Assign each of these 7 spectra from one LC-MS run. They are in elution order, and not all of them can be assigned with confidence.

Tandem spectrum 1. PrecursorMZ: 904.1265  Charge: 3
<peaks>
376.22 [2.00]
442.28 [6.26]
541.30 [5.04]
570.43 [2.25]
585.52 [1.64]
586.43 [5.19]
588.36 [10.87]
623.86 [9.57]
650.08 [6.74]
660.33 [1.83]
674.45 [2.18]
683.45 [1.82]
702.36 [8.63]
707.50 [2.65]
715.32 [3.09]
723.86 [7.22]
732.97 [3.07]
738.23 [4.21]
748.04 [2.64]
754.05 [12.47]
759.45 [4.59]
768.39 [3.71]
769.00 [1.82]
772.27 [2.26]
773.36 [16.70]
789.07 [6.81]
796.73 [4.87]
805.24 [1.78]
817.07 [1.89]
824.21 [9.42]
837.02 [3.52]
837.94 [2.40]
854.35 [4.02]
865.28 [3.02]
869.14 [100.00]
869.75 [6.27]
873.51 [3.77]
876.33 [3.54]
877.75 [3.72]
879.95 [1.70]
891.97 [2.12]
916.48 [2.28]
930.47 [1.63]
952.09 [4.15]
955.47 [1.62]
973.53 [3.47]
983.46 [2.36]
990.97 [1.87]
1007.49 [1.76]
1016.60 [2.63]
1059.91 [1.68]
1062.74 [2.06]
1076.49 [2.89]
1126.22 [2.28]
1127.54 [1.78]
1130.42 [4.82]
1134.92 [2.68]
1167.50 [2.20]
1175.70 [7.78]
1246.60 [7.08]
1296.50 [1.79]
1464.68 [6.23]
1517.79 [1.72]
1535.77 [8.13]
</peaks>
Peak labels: y4 442.28 | y12^2 623.86 | y17^2 869.14 | b7 916.48 | b10 +GPP 1167.50 | b13 +PTV 1464.68 | b13^2 732.97 | b14 +A 1535.77 | b14^2 768.39 | b12-H2O^2 674.45 | b14-H2O^2 759.45 | a4 or y11^2 588.36
Assignment: (+229.16)-LSEGEGNGPPPTVAPSS(+79.97)PSVVPVAR, 80% or (+229.16)-LSEGEGNGPPPTVAPS(+79.97)SPSVVPVAR, 15%
These differ only in where the modification sits.
Source protein: TBC1 domain family member 2B (TBC1D2B, Q9UPU7); Protein's organism: Homo sapiens; Observed mass: 2709.358 Da

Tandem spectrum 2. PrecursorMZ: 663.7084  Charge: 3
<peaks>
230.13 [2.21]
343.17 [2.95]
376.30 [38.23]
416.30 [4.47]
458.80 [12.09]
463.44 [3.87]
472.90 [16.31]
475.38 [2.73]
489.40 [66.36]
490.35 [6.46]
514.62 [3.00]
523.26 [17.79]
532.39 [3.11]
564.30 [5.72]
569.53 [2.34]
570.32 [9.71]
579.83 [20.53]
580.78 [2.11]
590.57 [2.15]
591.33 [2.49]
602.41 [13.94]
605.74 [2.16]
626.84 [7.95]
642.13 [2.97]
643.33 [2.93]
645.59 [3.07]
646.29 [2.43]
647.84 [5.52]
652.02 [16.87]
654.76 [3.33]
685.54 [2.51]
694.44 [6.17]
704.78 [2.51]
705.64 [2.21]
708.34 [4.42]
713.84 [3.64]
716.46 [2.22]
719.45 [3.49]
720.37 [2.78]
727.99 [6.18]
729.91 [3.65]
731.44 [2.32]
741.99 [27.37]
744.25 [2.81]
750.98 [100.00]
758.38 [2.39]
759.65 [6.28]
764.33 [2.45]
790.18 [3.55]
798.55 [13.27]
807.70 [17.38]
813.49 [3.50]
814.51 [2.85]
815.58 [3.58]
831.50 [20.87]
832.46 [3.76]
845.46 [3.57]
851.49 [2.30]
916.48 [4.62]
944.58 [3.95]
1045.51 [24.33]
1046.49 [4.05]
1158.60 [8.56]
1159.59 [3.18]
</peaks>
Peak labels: y1 +K(+229.16) 376.30 | y2 +I 489.40 | y3 +I 602.41 | y4 +N 716.46 | y5 +N(+0.98) 831.50 | y5^2 416.30 | y6 +I 944.58 | y6^2 472.90 | b4 731.44 | b5 +N 845.46 | b6 +A 916.48 | b6^2 458.80 | b7 +E 1045.51 | b7^2 523.26 | b8 +I 1158.60 | b8^2 579.83 | b11^2 +N(+0.98)NI 750.98 | y5-H2O 813.49 | b11-H2O^2 741.99 | b12-H2O^2 798.55 | b12^2 or y12-H2O^2 807.70 | y2 13C 490.35 | y5 13C 832.46 | b7 13C 1046.49 | b8 13C 1159.59
Assignment: (+229.16)-QIMENAEIN(+0.98)NIIK(+229.16), 85% or (+229.16)-QIMENAEINN(+0.98)IIK(+229.16), 10%
These differ only in where the modification sits.
Bond coverage: 9 of 12; Observed mass: 1988.103 Da

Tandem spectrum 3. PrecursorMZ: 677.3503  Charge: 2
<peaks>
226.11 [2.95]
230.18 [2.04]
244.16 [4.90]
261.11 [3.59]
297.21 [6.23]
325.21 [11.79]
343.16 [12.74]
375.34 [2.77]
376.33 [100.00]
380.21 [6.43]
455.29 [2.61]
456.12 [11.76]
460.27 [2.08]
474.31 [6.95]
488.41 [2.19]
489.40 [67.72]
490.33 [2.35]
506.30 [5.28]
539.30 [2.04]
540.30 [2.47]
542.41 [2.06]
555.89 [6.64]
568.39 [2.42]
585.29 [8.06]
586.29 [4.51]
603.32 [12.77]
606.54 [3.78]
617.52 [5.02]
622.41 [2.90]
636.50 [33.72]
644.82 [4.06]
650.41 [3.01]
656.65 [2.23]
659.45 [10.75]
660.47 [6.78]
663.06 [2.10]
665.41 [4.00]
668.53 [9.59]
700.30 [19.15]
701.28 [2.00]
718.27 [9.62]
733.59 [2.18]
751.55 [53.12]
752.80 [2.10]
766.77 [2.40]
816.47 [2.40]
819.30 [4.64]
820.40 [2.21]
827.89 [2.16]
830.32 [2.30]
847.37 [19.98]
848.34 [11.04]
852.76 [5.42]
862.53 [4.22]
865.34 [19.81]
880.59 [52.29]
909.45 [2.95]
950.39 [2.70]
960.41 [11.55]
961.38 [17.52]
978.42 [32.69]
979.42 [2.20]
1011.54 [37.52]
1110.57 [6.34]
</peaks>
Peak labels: y1 +K(+229.16) 376.33 | y2 +L 489.40 | y3 +F 636.50 | y4 +D 751.55 | y5 +E 880.59 | y6 +M 1011.54 | y6^2 506.30 | y7 +V 1110.57 | y7^2 555.89 | b2 +EN 244.16 | b3 +V 343.16 | b4 +M 474.31 | b5 +E 603.32 | b6 +D 718.27 | b7 +F 865.34 | b8 +L 978.42 | y4-H2O 733.59 | y5-H2O 862.53 | b2-H2O 226.11 | b3-H2O 325.21 | b4-H2O 456.12 | b5-H2O 585.29 | b6-H2O 700.30 | b7-H2O 847.37 | b8-H2O 960.41 | b8-NH3 961.38 | p-H2O^2 668.53 | y2 13C 490.33 | b8 13C 979.42
Assignment: ENVMEDFLK(+229.16), 99%
Bond coverage: 7 of 8; Source protein: 6-phosphofructo-2-kinase/fructose-2,6-bisphosphatase 2 (PFKFB2, O60825); Protein's organism: Homo sapiens; Observed mass: 1352.686 Da

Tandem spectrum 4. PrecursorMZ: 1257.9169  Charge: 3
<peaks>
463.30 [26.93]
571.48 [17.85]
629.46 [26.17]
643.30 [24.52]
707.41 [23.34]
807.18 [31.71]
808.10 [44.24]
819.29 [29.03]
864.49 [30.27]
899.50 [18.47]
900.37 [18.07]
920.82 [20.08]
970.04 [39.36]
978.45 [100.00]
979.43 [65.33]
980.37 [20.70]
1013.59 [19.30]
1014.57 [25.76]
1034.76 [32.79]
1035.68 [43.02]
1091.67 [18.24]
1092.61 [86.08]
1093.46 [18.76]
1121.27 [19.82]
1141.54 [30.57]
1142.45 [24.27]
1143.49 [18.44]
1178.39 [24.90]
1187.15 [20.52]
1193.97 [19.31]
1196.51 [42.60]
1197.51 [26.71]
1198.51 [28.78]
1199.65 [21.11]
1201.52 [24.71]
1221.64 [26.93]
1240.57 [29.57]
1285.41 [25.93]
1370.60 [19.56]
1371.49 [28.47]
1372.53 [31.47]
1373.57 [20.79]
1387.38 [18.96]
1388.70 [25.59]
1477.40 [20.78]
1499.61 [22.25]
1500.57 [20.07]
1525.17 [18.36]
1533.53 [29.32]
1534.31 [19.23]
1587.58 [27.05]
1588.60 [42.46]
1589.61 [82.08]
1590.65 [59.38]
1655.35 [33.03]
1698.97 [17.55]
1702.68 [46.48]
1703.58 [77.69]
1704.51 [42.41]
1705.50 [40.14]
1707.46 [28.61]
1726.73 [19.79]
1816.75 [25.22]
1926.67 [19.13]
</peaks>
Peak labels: y2 +SK(+229.16) 463.30 | y5 +LNE 819.29 | y8 +GC(+57.02)C(+57.02) 1196.51 | y10 +SS 1370.60 | y12 +GC(+57.02) 1587.58 | b3 +(+229.16)-EFH 643.30 | b9^2 629.46 | b11 +EL 1499.61 | b12^2 +N 807.18 | b13 +L 1726.73 | b14^2 +N 920.82 | b15^2 +D 978.45 | b16^2 +I 1034.76 | b26^2 1589.61 | b9-NH3 1240.57 | b7 or y16-H2O^2 1013.59 | y8 13C 1197.51 | b11 13C 1500.57
Assignment: (+229.16)-EFHAGQ(+0.98)IEDELNLNDINGC(+57.02)SSGC(+57.02)C(+57.02)LNESK(+229.16) with an M+2 precursor, 25% or (+229.16)-EFHAGQIEDELN(+0.98)LNDINGC(+57.02)SSGC(+57.02)C(+57.02)LNESK(+229.16) with an M+2 precursor, 15% or (+229.16)-EFHAGQIEDELNLNDIN(+0.98)GC(+57.02)SSGC(+57.02)C(+57.02)LNESK(+229.16) with an M+2 precursor, 15% or (+229.16)-EFHAGQIEDELNLNDINGC(+57.02)SSGC(+57.02)C(+57.02)LNESK(+229.16) with an M+3 precursor, 15%
Either deamidation, or the instrument picked a heavier isotope.
Observed mass: 3770.729 Da (M+2 peak)

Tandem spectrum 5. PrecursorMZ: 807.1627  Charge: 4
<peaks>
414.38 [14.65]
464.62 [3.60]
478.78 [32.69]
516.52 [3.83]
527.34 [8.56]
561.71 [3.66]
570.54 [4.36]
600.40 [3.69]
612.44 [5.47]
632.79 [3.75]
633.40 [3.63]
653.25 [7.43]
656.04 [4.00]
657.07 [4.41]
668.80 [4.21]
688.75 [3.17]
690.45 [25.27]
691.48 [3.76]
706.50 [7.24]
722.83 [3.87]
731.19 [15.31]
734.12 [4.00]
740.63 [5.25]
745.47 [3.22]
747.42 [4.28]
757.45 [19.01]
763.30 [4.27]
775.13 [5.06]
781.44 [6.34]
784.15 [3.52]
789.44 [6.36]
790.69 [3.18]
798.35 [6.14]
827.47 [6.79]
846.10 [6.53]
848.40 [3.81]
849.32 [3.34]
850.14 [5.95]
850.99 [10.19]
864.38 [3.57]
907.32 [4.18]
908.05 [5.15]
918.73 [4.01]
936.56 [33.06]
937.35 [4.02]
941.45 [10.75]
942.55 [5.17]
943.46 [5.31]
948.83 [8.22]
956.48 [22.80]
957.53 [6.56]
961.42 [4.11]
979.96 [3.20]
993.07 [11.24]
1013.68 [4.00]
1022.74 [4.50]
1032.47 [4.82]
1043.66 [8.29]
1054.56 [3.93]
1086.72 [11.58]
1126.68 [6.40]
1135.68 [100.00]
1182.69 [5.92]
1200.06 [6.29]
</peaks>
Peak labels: y6 781.44 | y7 +C(+57.02) 941.45 | y8 +L 1054.56 | y10 +GA 1182.69 | y17^2 936.56 | y18^2 +I 993.07 | y19^2 +T 1043.66 | y21^2 +PS 1135.68 | y21^3 757.45 | y22^2 +E 1200.06 | b3 +(+229.16)-PSI 527.34 | b4 +Y 690.45 | b5 +H 827.47 | b6 +E 956.48 | b6^2 478.78 | b14^2 850.99 | b19^2 1086.72 | b5^2 or b2 414.38 | b4 13C 691.48 | y7 13C 942.55 | b6 13C 957.53
Assignment: (+229.16)-PSIYHEPSTIGSMALTEGALC(+57.02)QHDLIR, 99%
Bond coverage: 12 of 26; Source protein: Hyccin 2 (HYCC2, Q8IXS8); Protein's organism: Homo sapiens; Observed mass: 3224.622 Da

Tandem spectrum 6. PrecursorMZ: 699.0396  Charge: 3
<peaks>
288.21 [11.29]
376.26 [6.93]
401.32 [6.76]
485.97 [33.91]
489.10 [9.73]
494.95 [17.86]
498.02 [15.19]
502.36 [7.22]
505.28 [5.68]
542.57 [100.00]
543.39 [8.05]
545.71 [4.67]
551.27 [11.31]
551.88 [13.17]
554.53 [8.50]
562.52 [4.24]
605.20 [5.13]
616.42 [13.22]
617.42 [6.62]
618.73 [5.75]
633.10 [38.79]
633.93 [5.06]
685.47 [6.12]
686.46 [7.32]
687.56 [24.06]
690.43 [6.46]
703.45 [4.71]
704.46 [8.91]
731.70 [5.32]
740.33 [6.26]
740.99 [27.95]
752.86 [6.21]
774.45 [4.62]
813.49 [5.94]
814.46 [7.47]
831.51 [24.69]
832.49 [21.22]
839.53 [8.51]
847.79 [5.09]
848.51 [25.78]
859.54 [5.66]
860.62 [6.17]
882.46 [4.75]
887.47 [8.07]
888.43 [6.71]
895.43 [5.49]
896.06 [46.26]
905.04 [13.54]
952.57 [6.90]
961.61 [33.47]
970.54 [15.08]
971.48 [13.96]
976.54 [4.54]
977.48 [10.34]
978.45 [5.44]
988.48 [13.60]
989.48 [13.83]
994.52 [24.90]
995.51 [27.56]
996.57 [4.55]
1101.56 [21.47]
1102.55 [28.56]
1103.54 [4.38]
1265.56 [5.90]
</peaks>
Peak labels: y2 +LR 288.21 | y3 +I 401.32 | y4 +T 502.36 | y5 +N 616.42 | y6 +S 703.45 | y7 +Q 831.51 | y8 +Y 994.52 | y8^2 498.02 | y9^2 +L 554.53 | b2 +(+229.16)-FQ 505.28 | b5 +D(-18.01)GD 774.45 | b6 +L 887.47 | b7 +T 988.48 | b7^2 494.95 | b8 +L 1101.56 | b8^2 551.27 | b9^2 +Y 633.10 | b11^2 +QS 740.33 | y6-H2O 685.47 | y6-NH3 686.46 | y7-H2O 813.49 | y7-NH3 814.46 | y8-H2O 976.54 | y8-NH3 977.48 | b7-H2O 970.54 | b8-H2O^2 542.57 | b14-H2O^2 895.43 | y5 13C 617.42 | y8-NH3 13C 978.45
Assignment: (+229.16)-FQD(-18.01)GDLTLYQSNTILR, 40% or (+229.16)-FQDGD(-18.01)LTLYQSNTILR, 40% or (+229.16)-FQDGDLT(-18.01)LYQSNTILR, 5%
These differ only in where the modification sits.
Source protein: Glutathione S-transferase P (GSTP1, P09211); Protein's organism: Homo sapiens; Observed mass: 2094.097 Da

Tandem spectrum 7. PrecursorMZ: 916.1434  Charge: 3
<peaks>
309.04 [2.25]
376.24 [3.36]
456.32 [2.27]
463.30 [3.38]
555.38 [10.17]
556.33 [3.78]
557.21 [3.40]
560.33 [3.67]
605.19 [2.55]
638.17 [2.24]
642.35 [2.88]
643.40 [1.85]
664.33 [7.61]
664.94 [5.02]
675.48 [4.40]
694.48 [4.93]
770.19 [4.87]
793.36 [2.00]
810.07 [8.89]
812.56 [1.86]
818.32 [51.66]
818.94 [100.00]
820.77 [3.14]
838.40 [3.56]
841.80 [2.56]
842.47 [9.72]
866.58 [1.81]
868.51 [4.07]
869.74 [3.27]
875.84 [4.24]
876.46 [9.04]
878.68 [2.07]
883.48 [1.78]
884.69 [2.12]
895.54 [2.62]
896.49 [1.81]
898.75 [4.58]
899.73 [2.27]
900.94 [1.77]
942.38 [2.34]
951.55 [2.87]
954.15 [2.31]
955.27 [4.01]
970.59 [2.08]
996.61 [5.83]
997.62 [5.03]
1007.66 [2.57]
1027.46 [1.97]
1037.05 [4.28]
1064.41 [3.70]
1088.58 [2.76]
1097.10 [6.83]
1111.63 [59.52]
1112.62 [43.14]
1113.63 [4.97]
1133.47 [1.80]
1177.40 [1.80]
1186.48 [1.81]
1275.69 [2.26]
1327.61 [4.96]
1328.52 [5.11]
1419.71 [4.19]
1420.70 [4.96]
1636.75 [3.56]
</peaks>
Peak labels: y1 +K(+229.16) 376.24 | y2 +S 463.30 | y4 +C(+57.02)A 694.48 | y9 1327.61 | y9^2 664.33 | y12^2 +PPN 818.32 | y13^2 +D 875.84 | b2 +(+229.16)-LL 456.32 | b3 +V 555.38 | b5 +PC(+57.02) 812.56 | b6 +A 883.48 | b7 +L 996.61 | b8 +D 1111.63 | b11 +PPN 1419.71 | y12-NH3^2 810.07 | b3 13C 556.33 | b8 13C 1112.62 | y9 13C 1328.52
Assignment: (+229.16)-LLVPC(+57.02)ALDPPNPNC(+57.02)YVC(+57.02)ASK(+229.16), 99%
Bond coverage: 10 of 19; Source protein: SUMO-activating enzyme subunit 2 (UBA2, Q9UBT2); Protein's organism: Homo sapiens; Observed mass: 2745.408 Da

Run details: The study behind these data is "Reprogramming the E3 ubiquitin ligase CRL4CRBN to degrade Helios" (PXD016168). Species sampled: Homo sapiens. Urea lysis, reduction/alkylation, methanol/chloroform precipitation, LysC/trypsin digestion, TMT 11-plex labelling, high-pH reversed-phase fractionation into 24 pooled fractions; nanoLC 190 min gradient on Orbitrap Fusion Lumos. Experimental condition: run type: fraction series; strain: Jurkat; material: cells; health: T-cell acute lymphoblastic leukemia cell line; time: 4 hours; tmt channels: vehicle (DMSO) x3, ALV1 1 µM, ALV2 1 µM; fraction: 1. Peptides were produced with trypsin as the protease. MS/MS on Orbitrap Fusion Lumos, fragmentation by CID. Fragment m/z values are accurate only to about 0.5.